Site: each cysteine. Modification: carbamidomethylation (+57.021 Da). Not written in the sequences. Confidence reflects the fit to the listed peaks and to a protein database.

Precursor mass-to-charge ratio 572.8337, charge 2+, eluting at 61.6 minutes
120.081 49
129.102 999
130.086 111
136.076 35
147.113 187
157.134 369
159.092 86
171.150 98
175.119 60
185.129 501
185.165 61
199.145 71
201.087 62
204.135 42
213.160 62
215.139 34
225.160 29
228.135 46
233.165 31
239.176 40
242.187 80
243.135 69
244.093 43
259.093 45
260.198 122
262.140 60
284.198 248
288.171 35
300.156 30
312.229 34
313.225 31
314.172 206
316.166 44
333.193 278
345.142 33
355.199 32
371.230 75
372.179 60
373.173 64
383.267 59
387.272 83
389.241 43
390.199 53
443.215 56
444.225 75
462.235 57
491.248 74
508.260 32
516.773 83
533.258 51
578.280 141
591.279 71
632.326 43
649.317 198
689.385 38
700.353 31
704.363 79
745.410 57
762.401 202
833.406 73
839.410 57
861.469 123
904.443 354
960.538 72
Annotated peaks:
y1 +K 147.113
y2 +D 262.140
y3 +Q 390.199
y4 +T 491.248
y5 +S 578.280
y6 +A 649.317
y7 +L 762.401
y8 +V 861.469
y9 +V 960.538
b2 +AI 185.129
b3 +V 284.198
b4 +V 383.267
y1-H2O 129.102
y1-NH3 130.086
y3-NH3 373.173
a2 157.134
IVV internal 312.229
TQD internal 345.142
VLAS internal 371.230
Match: AIVVLASTQDK
Reliability: 99%
Formula: C50H89N13O17; Protein match: Alanine--tRNA ligase (alaS, D5RBP3); Organism: Fusobacterium nucleatum; Residues the ladder does not order: A1-I2

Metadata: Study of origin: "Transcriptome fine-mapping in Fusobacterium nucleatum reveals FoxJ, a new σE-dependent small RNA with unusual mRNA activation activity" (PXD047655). The sample material stems from Fusobacterium nucleatum subsp. nucleatum ATCC 23726. Conditions of this sample: strain: ATCC 23726; material: cells; genome: NZ_CP028109.1. The peptides result from digestion with trypsin. How were the spectra acquired? On Orbitrap Fusion, using HCD.